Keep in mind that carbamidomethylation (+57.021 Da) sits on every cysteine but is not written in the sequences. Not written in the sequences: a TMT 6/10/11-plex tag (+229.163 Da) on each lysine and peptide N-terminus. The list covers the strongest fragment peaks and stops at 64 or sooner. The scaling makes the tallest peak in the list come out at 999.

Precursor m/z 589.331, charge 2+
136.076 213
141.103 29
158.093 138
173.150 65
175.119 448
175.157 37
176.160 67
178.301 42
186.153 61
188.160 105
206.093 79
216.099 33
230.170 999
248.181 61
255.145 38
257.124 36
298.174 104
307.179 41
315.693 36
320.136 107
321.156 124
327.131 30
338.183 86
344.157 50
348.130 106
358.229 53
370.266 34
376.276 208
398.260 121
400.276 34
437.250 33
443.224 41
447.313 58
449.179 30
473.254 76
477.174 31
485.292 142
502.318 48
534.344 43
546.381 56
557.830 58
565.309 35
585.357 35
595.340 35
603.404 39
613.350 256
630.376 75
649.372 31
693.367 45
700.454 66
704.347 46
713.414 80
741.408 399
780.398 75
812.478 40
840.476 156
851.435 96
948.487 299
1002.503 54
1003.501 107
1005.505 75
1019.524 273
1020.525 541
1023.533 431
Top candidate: PASQQVYR, probability 0.99
Theoretical neutral mass: 1176.6454 Da
Intensity explained: 49%
Cleavages seen: 7 of 7
Protein: Zona occludens protein 1 (Tjp1, B9EHJ3)
Position in protein: 917-924
Residues the ladder does not order: none
Fragment matches: y1 175.119, y2 338.183, y3 437.250, y4 565.309, y5 693.367, y6 780.398, y7 851.435, b2 398.260, b3 485.292, b4 613.350, b5 741.408, b6 840.476, y1-NH3 158.093, y2-NH3 321.156, b4-H2O 595.340, a2 370.266, a4 585.357, a5 713.414, a6 812.478, int(SQQ) 344.157, int(SQQV) 443.224, imm(Y) 136.076, intact tag 230.170

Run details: The sample under study is from Mus musculus. Experimental condition: material: spinal cord, Triton X-100 insoluble fraction; extract: 0.5% Triton X-100 insoluble fraction. Digestion enzyme: trypsin. Run on Orbitrap Fusion Lumos.